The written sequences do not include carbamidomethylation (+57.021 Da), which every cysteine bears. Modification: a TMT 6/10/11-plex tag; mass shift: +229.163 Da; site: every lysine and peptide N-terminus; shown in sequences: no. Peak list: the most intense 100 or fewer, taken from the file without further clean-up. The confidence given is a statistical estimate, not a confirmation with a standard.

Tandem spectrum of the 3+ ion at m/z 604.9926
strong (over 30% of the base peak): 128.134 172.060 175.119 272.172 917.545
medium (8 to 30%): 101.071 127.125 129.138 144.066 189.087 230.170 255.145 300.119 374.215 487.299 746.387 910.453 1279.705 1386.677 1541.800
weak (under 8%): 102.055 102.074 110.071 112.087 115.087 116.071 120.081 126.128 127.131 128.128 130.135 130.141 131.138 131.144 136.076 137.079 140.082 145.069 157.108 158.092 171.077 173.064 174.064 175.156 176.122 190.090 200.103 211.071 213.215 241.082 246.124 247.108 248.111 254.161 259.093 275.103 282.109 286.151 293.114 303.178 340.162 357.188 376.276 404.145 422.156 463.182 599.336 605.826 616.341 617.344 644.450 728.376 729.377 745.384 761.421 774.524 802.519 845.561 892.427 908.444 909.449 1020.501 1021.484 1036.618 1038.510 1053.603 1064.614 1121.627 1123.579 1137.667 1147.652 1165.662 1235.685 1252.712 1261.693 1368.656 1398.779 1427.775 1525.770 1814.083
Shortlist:
  GKSADFTNFDPR, probability 99%
PTMs: only the fixed ones
Elemental formula: C75[13C]8H127N19[15N]2O24
Explained intensity: 53%
Cleavages seen: 8 of 11
Observed mass: 1811.956 Da
Order taken from the database: G1-K2, S3-A4, F9-D10
Peak identities:
175.119 → y(1) +R
272.172 → y(2) +P
644.450 → b(2) +GK
802.519 → b(4) +SA
917.545 → b(5) +D
1064.614 → b(6) +F
1165.662 → b(7) +T
1279.705 → b(8) +N
1541.800 → b(10) +FD
157.108 → y(1)-H2O
158.092 → y(1)-NH3
254.161 → y(2)-H2O
255.145 → y(2)-NH3
1147.652 → b(7)-H2O
1261.693 → b(8)-H2O
774.524 → a(4)
1036.618 → a(6)
1137.667 → a(7)
112.087 → imm. R-NH3
120.081 → imm. F
230.170 → whole tag
126.128 → reporter ion
127.125 → reporter ion
127.131 → reporter ion
128.128 → reporter ion
128.134 → reporter ion
129.138 → reporter ion
130.135 → reporter ion
130.141 → reporter ion
131.138 → reporter ion
131.144 → reporter ion
176.122 → y(1) isotope

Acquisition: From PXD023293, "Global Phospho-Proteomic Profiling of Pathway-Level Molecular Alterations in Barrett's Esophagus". Taxon: Homo sapiens. Sample conditions: material: esophageal biopsy; multiplexed: Barrett's esophagus, paired adjacent normal and non-Barrett's control biopsies. The proteins were cleaved with trypsin. Instrument: Q Exactive HF-X. Peaks come from MaxQuant's processed lists, in which most multiply charged fragments are given as 1+.